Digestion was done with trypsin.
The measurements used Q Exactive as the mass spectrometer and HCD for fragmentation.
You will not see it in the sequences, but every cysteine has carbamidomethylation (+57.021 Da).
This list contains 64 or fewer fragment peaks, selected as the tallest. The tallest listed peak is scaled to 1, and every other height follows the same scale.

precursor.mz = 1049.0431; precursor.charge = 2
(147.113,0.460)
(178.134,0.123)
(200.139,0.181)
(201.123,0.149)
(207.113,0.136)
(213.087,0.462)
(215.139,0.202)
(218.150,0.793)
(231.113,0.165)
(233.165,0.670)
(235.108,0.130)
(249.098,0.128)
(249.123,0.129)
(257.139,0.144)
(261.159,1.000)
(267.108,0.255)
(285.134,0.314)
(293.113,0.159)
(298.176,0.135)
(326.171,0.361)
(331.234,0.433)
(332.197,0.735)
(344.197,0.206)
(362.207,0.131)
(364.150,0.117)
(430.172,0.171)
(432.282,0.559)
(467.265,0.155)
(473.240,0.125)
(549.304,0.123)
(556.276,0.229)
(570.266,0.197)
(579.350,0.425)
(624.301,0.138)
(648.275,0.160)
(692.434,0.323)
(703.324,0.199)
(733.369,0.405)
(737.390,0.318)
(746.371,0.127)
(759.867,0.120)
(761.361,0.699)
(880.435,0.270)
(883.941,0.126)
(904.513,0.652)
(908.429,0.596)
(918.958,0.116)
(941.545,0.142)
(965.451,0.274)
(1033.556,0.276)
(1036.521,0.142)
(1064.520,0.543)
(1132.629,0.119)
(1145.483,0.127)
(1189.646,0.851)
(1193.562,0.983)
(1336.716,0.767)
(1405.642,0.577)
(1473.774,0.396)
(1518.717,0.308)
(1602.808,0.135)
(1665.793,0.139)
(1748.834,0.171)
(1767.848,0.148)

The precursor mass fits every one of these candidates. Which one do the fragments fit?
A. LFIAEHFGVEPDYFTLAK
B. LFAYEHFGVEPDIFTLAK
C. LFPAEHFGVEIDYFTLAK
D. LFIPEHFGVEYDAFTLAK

Best fit: B
Matched ions (b and y): 11 for A, 28 for B, 11 for C and 12 for D.

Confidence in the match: firm, 99%
Fragment annotation: y1+ (147.113); y2+ (218.150); y3+ (331.234); y4+ (432.282); y5+ (579.350); y6+ (692.434); y8+ (904.513); y9+ (1033.556); y10+ (1132.629); y11+ (1189.646); y12+ (1336.716); y13+ (1473.774); y13++ (737.390); y14+ (1602.808); y16++ (918.958); b2+ (261.159); b3+ (332.197); b5+ (624.301); b6+ (761.361); b7+ (908.429); b8+ (965.451); b9+ (1064.520); b10+ (1193.562); b12+ (1405.642); b12++ (703.324); b13+ (1518.717); b13++ (759.867); b14+ (1665.793); y2-H2O+ (200.139); y2-NH3+ (201.123); b15-H2O+ (1748.834); a2+ (233.165); a6+ (733.369); a7+ (880.435); a9+ (1036.521); int AY-CO (207.113); int PD (213.087); int TL (215.139); int FT-H2O (231.113); int AY (235.108); int EH-H2O (249.098); int FT (249.123); int HF-CO (257.139); int EH (267.108); int HF (285.134); int YE (293.113); int VEP (326.171); int IFT-H2O (344.197); int IFT (362.207); int AYE (364.150); int YEH (430.172); int PDIF (473.240)